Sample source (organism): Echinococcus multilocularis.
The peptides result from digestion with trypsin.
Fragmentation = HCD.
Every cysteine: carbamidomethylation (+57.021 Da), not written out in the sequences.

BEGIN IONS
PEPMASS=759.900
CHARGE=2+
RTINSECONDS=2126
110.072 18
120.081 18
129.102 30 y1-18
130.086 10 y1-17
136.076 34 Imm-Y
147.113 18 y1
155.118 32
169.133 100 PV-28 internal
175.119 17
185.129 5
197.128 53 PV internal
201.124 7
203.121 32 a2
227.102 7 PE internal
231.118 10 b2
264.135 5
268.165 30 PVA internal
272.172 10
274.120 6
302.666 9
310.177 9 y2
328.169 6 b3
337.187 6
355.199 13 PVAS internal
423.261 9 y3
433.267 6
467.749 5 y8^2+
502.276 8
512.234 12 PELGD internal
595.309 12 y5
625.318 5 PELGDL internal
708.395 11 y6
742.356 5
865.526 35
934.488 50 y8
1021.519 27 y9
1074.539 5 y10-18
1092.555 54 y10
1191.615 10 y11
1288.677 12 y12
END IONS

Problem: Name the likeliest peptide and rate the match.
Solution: VMPVASPELGDLYK (near certain, 99%)